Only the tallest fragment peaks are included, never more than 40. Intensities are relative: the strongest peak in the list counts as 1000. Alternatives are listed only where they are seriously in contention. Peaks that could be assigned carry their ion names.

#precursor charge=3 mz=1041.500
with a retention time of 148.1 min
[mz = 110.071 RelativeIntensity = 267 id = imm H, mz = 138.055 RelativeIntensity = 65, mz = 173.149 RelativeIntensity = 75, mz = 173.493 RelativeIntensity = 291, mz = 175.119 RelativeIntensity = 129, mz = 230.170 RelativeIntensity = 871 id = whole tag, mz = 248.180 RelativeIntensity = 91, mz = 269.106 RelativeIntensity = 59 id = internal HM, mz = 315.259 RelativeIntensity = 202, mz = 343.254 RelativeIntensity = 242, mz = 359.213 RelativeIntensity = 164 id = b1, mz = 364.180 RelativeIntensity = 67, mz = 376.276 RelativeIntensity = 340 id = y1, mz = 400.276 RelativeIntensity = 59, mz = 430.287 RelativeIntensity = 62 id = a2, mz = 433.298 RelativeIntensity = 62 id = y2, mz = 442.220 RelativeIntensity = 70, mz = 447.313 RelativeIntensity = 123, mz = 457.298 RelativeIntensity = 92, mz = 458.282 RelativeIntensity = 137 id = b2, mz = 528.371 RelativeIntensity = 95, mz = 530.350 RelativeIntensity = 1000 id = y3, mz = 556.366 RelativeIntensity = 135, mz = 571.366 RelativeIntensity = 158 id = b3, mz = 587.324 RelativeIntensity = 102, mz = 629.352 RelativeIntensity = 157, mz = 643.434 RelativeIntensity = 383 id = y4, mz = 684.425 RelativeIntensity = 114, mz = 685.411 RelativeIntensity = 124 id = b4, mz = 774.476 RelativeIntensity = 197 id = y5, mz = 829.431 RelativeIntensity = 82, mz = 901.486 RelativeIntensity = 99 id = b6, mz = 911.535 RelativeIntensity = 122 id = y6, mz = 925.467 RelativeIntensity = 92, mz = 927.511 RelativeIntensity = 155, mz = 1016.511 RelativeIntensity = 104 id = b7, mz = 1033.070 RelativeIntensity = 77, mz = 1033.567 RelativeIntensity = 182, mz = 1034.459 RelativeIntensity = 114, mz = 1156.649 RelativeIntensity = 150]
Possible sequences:
- (+229.16)-EVINSEDGSDC(+57.02)GGTDVEFAHMLPGK(+229.16)	secure
Modifications: a TMT 6/10/11-plex tag on the N-terminus, carbamidomethylation on C11 and a TMT 6/10/11-plex tag on K25; Share of listed intensity explained: 58%; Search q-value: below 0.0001; Precursor neutral mass: 3121.478 Da
Another precursor seems to contribute: (+229.16)-IGGVQQDTILAEGLHFR (2+, m/z 1042.08): y1 175.119, b2 400.276, b3 457.298, b4 556.366, y5 629.352, b5 684.425, y7 829.431, b7 927.511, y10 1156.649

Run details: Source organism: Sus scrofa domesticus. Recorded for this sample: strain: Large White; material: myocardial tissue. Enzyme used for proteolysis: trypsin. Fragmentation by HCD; spectra measured on Orbitrap Fusion.